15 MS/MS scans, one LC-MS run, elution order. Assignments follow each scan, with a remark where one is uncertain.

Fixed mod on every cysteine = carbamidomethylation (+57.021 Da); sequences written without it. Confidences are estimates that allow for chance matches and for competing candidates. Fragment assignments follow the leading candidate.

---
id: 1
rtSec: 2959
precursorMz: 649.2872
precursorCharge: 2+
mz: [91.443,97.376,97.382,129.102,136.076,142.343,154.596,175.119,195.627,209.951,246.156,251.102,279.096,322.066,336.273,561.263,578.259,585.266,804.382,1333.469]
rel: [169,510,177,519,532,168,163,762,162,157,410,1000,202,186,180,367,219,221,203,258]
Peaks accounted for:
175.119	y(1)+ +R
246.156	y(2)+ +A
561.263	y(5)+ +ADE
804.382	y(7)+ +DK
279.096	b(2)+ +DY
251.102	a(2)+
136.076	Imm-Y
What it could be:
1. DYSQDKADEAR - 99%
Calculated mass: 1296.5582 Da; Share of listed intensity explained: 53%; Backbone bonds with an ion: 5 of 10; Observed mass: 1296.560 Da

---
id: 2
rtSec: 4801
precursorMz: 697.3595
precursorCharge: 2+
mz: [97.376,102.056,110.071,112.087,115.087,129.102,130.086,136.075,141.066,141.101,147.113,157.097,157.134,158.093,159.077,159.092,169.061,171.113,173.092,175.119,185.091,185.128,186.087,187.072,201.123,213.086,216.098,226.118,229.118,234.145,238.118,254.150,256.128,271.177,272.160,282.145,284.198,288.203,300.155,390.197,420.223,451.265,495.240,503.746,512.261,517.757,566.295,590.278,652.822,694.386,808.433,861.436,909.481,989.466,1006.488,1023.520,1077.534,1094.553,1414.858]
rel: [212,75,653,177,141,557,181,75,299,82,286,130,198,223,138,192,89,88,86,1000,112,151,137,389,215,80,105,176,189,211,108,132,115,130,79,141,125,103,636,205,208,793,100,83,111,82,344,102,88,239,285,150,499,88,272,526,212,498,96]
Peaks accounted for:
175.119	y(1)+ +R
288.203	y(2)+ +L
451.265	y(3)+ +Y
566.295	y(4)+ +D
694.386	y(5)+ +K
808.433	y(6)+ +N
909.481	y(7)+ +T
1023.520	y(8)+ +N
512.261	y(8)++
1094.553	y(9)+ +A
187.072	b(2)+ +AD
300.155	b(3)+ +L
158.093	y(1)-NH3+
271.177	y(2)-NH3+
1006.488	y(8)-NH3+
503.746	y(8)-NH3++
1077.534	y(9)-NH3+
169.061	b(2)-H2O+
282.145	b(3)-H2O+
159.077	a(2)+
272.160	a(3)+
157.134	LA-CO internal
185.128	LA internal
186.087	AN internal
201.123	DL-CO internal
216.098	NT internal
229.118	DL internal
112.087	Imm-R-NH3
136.075	Imm-Y
What it could be:
1. ADLANTNKDYLR - 99%
Calculated mass: 1392.6997 Da; Share of listed intensity explained: 61%; Backbone bonds with an ion: 10 of 11; Observed mass: 1392.704 Da

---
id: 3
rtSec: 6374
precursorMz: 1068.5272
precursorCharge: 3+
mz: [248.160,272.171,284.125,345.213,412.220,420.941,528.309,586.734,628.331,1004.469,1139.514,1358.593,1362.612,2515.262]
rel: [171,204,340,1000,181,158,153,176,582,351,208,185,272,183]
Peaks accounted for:
248.160	y(2)+ +TK
345.213	y(3)+ +P
628.331	y(6)+ +PAD
1362.612	b(14)+
284.125	PAD internal
What it could be:
1. LPGAHGEGGDTELQLGSGGHAYGDVVVPADPTK picked at isotope +2 - 60%
2. other - 40%
Observed mass: 3202.560 Da (M+2 peak)

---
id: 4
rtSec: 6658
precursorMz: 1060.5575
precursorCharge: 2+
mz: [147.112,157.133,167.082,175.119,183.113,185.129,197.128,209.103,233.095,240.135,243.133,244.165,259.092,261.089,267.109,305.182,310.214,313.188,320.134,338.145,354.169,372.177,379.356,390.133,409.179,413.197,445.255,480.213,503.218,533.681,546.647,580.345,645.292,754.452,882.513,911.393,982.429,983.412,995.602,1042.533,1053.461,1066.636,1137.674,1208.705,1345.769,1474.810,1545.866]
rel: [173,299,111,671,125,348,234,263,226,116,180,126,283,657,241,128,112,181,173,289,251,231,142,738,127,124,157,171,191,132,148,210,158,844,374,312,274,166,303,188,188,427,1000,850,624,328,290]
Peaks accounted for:
175.119	y(1)+ +R
445.255	y(4)+ +AQA
754.452	y(7)+ +PVI
882.513	y(8)+ +Q
995.602	y(9)+ +L
1066.636	y(10)+ +A
1137.674	y(11)+ +A
1208.705	y(12)+ +A
1345.769	y(13)+ +H
1474.810	y(14)+ +E
1545.866	y(15)+ +A
261.089	b(2)+ +ME
390.133	b(3)+ +E
503.218	b(4)+ +L
645.292	b(6)+ +AA
911.393	b(8)+ +EH
982.429	b(9)+ +A
1053.461	b(10)+ +A
233.095	a(2)+
157.133	LA-CO internal
185.129	LA internal
197.128	PV internal
209.103	HA internal
243.133	EL internal
259.092	EE internal
267.109	EH internal
310.214	PVI internal
313.188	ALQ internal
320.134	AEH-H2O internal
338.145	AEH internal
354.169	EEL-H2O internal
372.177	EEL internal
580.345	PVIAQA internal
What it could be:
1. MEELAAEHAAALQPVIAQAR picked at isotope +1 - 99%
Calculated mass: 2118.0892 Da; Share of listed intensity explained: 86%; Backbone bonds with an ion: 14 of 19; Observed mass: 2119.100 Da (M+1 peak)

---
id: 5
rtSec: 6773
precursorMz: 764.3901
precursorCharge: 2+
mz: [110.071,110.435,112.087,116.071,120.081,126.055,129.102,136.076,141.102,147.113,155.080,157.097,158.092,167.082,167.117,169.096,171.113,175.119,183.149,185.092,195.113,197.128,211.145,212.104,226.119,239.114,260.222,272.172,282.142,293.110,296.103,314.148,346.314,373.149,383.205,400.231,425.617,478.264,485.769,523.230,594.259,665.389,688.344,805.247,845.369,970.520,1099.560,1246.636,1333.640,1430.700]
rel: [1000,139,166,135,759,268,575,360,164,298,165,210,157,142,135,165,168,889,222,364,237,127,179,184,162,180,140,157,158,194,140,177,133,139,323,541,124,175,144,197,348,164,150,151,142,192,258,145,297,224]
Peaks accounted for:
175.119	y(1)+ +R
400.231	y(3)+ +PQ
665.389	y(5)+ +HK
970.520	y(8)+ +GFT
485.769	y(8)++
1099.560	y(9)+ +E
1246.636	y(10)+ +F
1333.640	y(11)+ +S
1430.700	y(12)+ +P
195.113	b(2)+ +PP
282.142	b(3)+ +S
158.092	y(1)-NH3+
383.205	y(3)-NH3+
845.369	b(8)-H2O+
167.117	a(2)+
157.097	PS-CO internal
167.082	PS-H2O internal
185.092	PS internal
226.119	PQ internal
239.114	TH internal
110.071	Imm-H
112.087	Imm-R-NH3
120.081	Imm-F
What it could be:
1. PPSFEGFTHKPQR - 99%
Calculated mass: 1526.7630 Da; Share of listed intensity explained: 57%; Backbone bonds with an ion: 8 of 12; Observed mass: 1526.766 Da

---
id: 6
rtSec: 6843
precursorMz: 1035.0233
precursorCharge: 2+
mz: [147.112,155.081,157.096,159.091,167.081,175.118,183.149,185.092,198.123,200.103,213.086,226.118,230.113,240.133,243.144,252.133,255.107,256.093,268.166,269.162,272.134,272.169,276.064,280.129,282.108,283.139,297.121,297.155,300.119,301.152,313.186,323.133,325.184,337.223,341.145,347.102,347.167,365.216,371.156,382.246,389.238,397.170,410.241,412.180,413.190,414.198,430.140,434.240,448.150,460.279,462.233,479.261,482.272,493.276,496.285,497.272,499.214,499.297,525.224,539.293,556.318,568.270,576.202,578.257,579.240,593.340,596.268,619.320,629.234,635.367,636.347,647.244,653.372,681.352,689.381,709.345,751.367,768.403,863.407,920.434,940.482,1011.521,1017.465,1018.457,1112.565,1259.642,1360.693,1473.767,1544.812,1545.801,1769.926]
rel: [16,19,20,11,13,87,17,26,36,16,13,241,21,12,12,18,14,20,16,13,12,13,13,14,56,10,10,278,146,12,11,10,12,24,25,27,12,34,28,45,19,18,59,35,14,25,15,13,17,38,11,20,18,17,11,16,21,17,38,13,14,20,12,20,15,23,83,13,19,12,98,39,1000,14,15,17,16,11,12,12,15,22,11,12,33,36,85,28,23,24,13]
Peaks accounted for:
175.118	y(1)+ +R
499.297	y(4)+ +PLN
556.318	y(5)+ +G
653.372	y(6)+ +P
768.403	y(7)+ +D
940.482	y(9)+ +TA
1011.521	y(10)+ +A
1112.565	y(11)+ +T
1259.642	y(12)+ +F
1360.693	y(13)+ +T
1473.767	y(14)+ +I
1544.812	y(15)+ +A
1769.926	y(17)+ +PQ
185.092	b(2)+ +PS
300.119	b(3)+ +D
397.170	b(4)+ +P
525.224	b(5)+ +Q
596.268	b(6)+ +A
709.345	b(7)+ +I
272.134	y(2)-NH3+
482.272	y(4)-NH3+
539.293	y(5)-NH3+
636.347	y(6)-NH3+
751.367	y(7)-NH3+
167.081	b(2)-H2O+
282.108	b(3)-H2O+
578.257	b(6)-H2O+
579.240	b(6)-NH3+
157.096	a(2)+
568.270	a(6)+
681.352	a(7)+
155.081	PG internal
198.123	PQ-CO internal
200.103	QA internal
213.086	DP internal
226.118	PQ internal
252.133	PGP internal
268.166	GPL internal
297.155	PQA internal
313.186	QAI internal
341.145	DPQ internal
365.216	PGPL internal
410.241	PQAI internal
412.180	DPQA internal
479.261	PGPLN internal
What it could be:
1. PSDPQAITFTATADPGPLNR - 99%
Calculated mass: 2068.0225 Da; Share of listed intensity explained: 78%; Backbone bonds with an ion: 15 of 19; Observed mass: 2068.032 Da

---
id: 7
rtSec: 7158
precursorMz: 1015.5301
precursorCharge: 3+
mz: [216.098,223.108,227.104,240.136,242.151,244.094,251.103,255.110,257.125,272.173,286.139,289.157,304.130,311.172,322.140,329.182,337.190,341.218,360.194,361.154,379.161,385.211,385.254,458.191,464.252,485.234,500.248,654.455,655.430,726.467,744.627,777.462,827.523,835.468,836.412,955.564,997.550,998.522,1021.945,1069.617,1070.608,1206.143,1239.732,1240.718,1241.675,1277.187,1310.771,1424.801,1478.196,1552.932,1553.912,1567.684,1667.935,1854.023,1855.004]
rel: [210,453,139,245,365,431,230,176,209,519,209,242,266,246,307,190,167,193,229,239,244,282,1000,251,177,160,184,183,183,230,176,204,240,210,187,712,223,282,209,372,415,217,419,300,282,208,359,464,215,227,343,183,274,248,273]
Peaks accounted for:
385.254	y(3)+ +PLR
655.430	y(6)+ +AAK
726.467	y(7)+ +A
827.523	y(8)+ +T
955.564	y(10)+ +GA
1069.617	y(11)+ +N
1239.732	y(13)+ +GL
1310.771	y(14)+ +A
1424.801	y(15)+ +N
1552.932	y(16)+ +K
1667.935	y(17)+ +D
1854.023	y(18)+ +W
242.151	b(3)+ +LGA
329.182	b(4)+ +S
311.172	b(4)-H2O+
216.098	GAS internal
244.094	AGD internal
304.130	ASY-H2O internal
322.140	ASY internal
379.161	GASY internal
385.211	AVDV internal
What it could be:
1. LGASYAAGDAVDVWDKNAGLNGATAAAKPLR picked at isotope +1 - 85%
2. other - 15%
Calculated mass: 3042.5523 Da; Share of listed intensity explained: 47%; Backbone bonds with an ion: 14 of 30; Observed mass: 3043.568 Da (M+1 peak)

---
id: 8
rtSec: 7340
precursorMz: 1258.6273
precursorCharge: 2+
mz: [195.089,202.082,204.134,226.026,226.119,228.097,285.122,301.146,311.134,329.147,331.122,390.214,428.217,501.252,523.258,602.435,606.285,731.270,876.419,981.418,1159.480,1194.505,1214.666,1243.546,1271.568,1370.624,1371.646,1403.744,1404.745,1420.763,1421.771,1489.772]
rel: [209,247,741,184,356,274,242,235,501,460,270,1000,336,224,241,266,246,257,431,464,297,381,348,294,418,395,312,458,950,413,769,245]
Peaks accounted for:
204.134	y(2)+ +GK
390.214	y(3)+ +W
606.285	y(5)+ +SE
876.419	y(8)+ +GVN
1271.568	b(13)+
1370.624	b(14)+ +V
501.252	y(4)-H2O+
228.097	b(3)-H2O+
329.147	b(4)-H2O+
428.217	b(5)-H2O+
202.082	GSG internal
331.122	NSE internal
What it could be:
1. SGTTVNEGSGHMLVVAVGVNSEWGK picked at isotope +1 - 90%
Calculated mass: 2514.2173 Da; Share of listed intensity explained: 40%; Backbone bonds with an ion: 6 of 24; Observed mass: 2515.240 Da (M+1 peak)

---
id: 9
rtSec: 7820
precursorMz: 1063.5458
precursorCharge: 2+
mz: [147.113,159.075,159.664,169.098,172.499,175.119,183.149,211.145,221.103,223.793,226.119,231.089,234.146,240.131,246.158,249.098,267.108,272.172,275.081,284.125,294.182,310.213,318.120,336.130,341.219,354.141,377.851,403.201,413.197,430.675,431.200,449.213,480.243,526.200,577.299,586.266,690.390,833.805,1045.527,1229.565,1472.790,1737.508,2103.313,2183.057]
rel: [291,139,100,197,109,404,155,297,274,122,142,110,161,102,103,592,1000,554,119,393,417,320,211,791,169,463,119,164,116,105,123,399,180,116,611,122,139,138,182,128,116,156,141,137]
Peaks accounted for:
147.113	y(1)+ +K
294.182	y(2)+ +F
480.243	y(4)+ +AD
577.299	y(5)+ +P
690.390	y(6)+ +I
267.108	b(2)+ +EH
354.141	b(3)+ +S
249.098	b(2)-H2O+
336.130	b(3)-H2O+
449.213	b(4)-H2O+
159.075	SA internal
169.098	PA internal
183.149	LP-CO internal
211.145	LP internal
275.081	NC internal
284.125	PAD internal
310.213	PLV internal
What it could be:
1. EHSLPLVINNCSAIPADFK picked at isotope +1 - 85%
2. other - 15%
Calculated mass: 2124.0674 Da; Share of listed intensity explained: 60%; Backbone bonds with an ion: 7 of 18; Observed mass: 2125.077 Da (M+1 peak)

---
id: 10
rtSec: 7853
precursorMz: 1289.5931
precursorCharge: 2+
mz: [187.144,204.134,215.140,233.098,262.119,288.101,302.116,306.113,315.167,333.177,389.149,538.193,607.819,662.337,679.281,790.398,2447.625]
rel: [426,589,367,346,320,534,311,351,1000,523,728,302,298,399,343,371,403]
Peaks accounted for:
204.134	y(2)+ +GK
333.177	y(3)+ +E
662.337	y(6)+ +DTI
790.398	y(7)+ +Q
306.113	b(3)+ +MSS
538.193	b(5)+ +MT
315.167	y(3)-H2O+
288.101	b(3)-H2O+
187.144	TI-CO internal
215.140	TI internal
233.098	MT internal
What it could be:
1. MSSMTIN[Deamidated]FSAQTSSNSLQDTIEGK - 35%
2. MSSMTINFSAQTSSNSLQDTIEGK picked at isotope +1 - 30%
3. MSSMTINFSAQTSSN[Deamidated]SLQDTIEGK - 20%
4. MSSMTINFSAQ[Deamidated]TSSNSLQDTIEGK - 5%
The 1 Da shift has two readings: isotope or deamidation.
Observed mass: 2577.172 Da

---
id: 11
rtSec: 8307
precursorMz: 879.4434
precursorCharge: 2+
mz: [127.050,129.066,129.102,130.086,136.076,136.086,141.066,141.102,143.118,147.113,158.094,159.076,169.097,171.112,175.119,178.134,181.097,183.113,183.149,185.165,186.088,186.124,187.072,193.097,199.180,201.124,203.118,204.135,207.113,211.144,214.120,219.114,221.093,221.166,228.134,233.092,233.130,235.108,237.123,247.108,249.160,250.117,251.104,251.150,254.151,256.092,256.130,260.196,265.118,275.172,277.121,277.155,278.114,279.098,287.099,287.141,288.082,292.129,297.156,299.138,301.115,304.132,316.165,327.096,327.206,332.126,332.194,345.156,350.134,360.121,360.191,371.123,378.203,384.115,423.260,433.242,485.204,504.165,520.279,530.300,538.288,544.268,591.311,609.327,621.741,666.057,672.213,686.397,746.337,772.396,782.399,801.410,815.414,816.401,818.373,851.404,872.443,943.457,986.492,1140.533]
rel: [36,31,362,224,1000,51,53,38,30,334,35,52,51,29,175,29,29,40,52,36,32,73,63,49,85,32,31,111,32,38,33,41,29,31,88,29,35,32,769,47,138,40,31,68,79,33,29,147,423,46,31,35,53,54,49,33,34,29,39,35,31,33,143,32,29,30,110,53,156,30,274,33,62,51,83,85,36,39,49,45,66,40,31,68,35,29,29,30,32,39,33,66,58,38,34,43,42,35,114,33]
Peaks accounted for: none made
What it could be: unknown
Observed mass: 1756.872 Da

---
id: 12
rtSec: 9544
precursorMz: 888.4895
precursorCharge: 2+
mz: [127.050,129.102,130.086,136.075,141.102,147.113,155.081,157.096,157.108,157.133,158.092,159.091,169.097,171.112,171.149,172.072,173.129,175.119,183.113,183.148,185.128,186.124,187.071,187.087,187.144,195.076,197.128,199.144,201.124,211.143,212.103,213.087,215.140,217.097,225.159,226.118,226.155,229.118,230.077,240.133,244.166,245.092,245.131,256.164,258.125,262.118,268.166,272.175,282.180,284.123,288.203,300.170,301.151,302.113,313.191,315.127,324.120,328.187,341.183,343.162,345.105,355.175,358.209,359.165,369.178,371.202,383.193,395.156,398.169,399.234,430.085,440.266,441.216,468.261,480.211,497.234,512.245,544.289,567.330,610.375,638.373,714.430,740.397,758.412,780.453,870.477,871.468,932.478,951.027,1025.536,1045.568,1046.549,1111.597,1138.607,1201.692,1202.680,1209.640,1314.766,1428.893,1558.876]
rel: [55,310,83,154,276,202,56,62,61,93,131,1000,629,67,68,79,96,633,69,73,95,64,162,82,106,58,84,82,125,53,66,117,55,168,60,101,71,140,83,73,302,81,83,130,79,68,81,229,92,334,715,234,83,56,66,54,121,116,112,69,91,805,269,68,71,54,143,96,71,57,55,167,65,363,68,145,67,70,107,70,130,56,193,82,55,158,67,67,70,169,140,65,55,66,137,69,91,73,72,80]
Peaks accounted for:
147.113	y(1)+ +K
244.166	y(2)+ +P
358.209	y(3)+ +N
740.397	y(7)+
1025.536	y(10)+ +GVE
1138.607	y(11)+ +L
1209.640	y(12)+ +A
169.097	b(2)+ +PA
355.175	b(3)+ +W
468.261	b(4)+ +L
567.330	b(5)+ +V
638.373	b(6)+ +A
129.102	y(1)-H2O+
130.086	y(1)-NH3+
226.155	y(2)-H2O+
341.183	y(3)-NH3+
141.102	a(2)+
440.266	a(4)+
610.375	a(6)+
284.123	PDA internal
383.193	GVEP internal
497.234	PDAVN internal
159.091	Imm-W
What it could be:
1. PAWLVALGVEPDAVNPK - 99%
Calculated mass: 1774.9618 Da; Share of listed intensity explained: 43%; Backbone bonds with an ion: 10 of 16; Observed mass: 1774.964 Da

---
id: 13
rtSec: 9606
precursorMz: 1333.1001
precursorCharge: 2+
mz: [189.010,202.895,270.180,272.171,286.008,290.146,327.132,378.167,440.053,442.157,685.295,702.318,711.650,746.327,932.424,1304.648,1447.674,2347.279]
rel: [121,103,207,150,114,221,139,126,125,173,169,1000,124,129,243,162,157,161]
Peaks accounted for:
290.146	y(2)+ +DR
702.318	y(5)+ +PWE
932.424	y(7)+ +MV
270.180	b(3)+ +GLV
685.295	y(5)-NH3+
327.132	YY internal
378.167	VYD internal
442.157	YDY internal
What it could be:
1. GLVYDYYVDEQNCIMVPWEDR picked at isotope +1 - 85%
2. other - 15%
Calculated mass: 2663.1672 Da; Share of listed intensity explained: 63%; Backbone bonds with an ion: 4 of 20; Observed mass: 2664.186 Da (M+1 peak)

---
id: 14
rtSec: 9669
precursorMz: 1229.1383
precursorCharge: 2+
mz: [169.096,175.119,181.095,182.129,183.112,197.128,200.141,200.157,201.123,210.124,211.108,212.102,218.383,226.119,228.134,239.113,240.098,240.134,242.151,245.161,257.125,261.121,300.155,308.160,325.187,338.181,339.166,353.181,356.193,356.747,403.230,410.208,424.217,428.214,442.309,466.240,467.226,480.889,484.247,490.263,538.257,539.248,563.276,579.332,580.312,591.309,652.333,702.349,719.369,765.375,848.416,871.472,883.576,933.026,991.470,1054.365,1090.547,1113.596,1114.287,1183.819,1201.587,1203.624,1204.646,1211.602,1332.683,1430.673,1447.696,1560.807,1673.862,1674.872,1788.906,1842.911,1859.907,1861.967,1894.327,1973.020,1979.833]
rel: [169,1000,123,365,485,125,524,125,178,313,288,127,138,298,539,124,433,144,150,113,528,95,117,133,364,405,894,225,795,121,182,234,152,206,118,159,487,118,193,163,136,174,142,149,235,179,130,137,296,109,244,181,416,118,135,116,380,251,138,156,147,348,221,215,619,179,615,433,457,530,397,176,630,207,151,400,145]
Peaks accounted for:
175.119	y(1)+ +R
403.230	y(3)+ +LD
490.263	y(4)+ +S
591.309	y(5)+ +T
719.369	y(6)+ +Q
848.416	y(7)+ +E
1090.547	y(9)+ +NK
1203.624	y(10)+ +I
1332.683	y(11)+ +E
1447.696	y(12)+ +D
1560.807	y(13)+ +I
1673.862	y(14)+ +L
1788.906	y(15)+ +D
1859.907	y(16)+ +A
1973.020	y(17)+ +L
228.134	b(2)+ +QV
356.193	b(3)+ +Q
484.247	b(4)+ +Q
702.349	y(6)-NH3+
1430.673	y(12)-NH3+
1842.911	y(16)-NH3+
210.124	b(2)-H2O+
211.108	b(2)-NH3+
338.181	b(3)-H2O+
339.166	b(3)-NH3+
466.240	b(4)-H2O+
467.226	b(4)-NH3+
579.332	b(5)-H2O+
580.312	b(5)-NH3+
765.375	b(7)-H2O+
200.141	a(2)+
183.112	SL-H2O internal
201.123	SL internal
242.151	QL internal
257.125	QQ internal
300.155	LAD internal
428.214	QLAD internal
1674.872	y(14)+ 13C
What it could be:
1. QVQQLADLIDEINKEQTSLDR picked at isotope +1 - 99%
Calculated mass: 2455.2554 Da; Share of listed intensity explained: 67%; Backbone bonds with an ion: 17 of 20; Observed mass: 2456.262 Da (M+1 peak)

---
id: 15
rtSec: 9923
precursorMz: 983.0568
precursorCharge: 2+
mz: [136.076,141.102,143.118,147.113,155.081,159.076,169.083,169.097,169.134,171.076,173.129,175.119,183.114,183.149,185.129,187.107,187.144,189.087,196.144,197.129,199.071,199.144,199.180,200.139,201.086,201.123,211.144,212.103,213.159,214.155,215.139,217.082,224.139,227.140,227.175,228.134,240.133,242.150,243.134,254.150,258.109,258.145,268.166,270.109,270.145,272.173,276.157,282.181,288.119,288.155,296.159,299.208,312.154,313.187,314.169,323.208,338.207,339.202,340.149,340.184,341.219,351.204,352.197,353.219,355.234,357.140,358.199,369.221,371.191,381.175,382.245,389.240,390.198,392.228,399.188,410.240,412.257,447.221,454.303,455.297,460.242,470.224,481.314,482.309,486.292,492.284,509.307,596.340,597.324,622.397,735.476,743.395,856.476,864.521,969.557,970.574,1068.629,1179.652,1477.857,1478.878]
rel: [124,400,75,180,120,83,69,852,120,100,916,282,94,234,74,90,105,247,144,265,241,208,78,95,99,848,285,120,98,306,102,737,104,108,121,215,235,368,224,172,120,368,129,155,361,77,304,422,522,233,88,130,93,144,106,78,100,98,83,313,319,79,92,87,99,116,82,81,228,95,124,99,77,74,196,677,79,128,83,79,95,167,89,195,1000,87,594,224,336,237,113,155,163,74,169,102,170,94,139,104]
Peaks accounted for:
147.113	y(1)+ +K
276.157	y(2)+ +E
389.240	y(3)+ +L
486.292	y(4)+ +P
743.395	y(6)+ +EQ
856.476	y(7)+ +L
969.557	y(8)+ +I
1068.629	y(9)+ +V
1477.857	y(13)+
201.123	b(2)+ +SL
288.155	b(3)+ +S
258.145	y(2)-H2O+
596.340	y(5)-H2O+
597.324	y(5)-NH3+
1179.652	y(10)-NH3+
183.114	b(2)-H2O+
270.145	b(3)-H2O+
399.188	b(4)-H2O+
470.224	b(5)-H2O+
173.129	a(2)+
240.133	APA internal
270.109	SEA-H2O internal
282.181	PAL internal
288.119	SEA internal
313.187	ALQ internal
339.202	QPL internal
340.184	PLE internal
341.219	LQV internal
353.219	APAL internal
371.191	LEQ internal
410.240	PALQ internal
412.257	ALQV internal
454.303	LQVI internal
509.307	PALQV internal
What it could be:
1. SLSEAPALQVILEQPLEK - 99%
Calculated mass: 1964.0830 Da; Share of listed intensity explained: 50%; Backbone bonds with an ion: 11 of 17; Observed mass: 1964.099 Da

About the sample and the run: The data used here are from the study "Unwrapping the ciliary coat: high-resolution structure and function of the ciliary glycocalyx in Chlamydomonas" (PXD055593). Organism(s): Chlamydomonas reinhardtii. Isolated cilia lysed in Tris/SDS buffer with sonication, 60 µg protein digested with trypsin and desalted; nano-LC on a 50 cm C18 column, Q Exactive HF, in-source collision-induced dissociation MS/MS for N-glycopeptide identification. Conditions of this sample: strain: M32; genotype: wild type; material: isolated cilia. Proteins were proteolysed with trypsin. Instrument: Q Exactive HF, HCD.